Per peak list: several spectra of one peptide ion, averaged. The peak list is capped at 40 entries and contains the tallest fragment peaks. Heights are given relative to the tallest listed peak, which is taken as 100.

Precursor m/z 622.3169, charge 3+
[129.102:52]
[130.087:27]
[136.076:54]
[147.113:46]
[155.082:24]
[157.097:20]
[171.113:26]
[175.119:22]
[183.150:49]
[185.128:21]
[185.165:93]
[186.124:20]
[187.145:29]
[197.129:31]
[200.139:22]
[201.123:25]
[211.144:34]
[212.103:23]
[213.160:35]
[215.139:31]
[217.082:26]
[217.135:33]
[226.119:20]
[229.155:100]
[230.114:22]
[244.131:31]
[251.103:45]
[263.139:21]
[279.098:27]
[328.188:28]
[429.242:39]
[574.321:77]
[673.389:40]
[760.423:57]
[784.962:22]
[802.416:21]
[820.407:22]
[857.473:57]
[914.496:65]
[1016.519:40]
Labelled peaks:
y2-NH3	229.155
a2	185.165
y5	574.321
y9	914.496
y7	760.423
y8	857.473
imm(Y)	136.076
y1-H2O	129.102
y1	147.113
int. DY-CO	251.103
y6	673.389
y8++	429.242
b2	213.160
b3	328.188
y1-NH3	130.087
int. DY	279.098
int. VA	171.113
int. DT	217.082
int. GP	155.082
b7	820.407
Call: LVDYLDTMGPSVAEQVK (prob. 99%)
Modifications: none | Chemical formula: C82H133N19O28S | Explained intensity: 64% | Backbone bonds with an ion: 9 of 16 | Residues whose order the peaks leave open: L1-V2, Y4-T7, A13-V16

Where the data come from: Sample organism: Escherichia coli. The fragmentation method was HCD.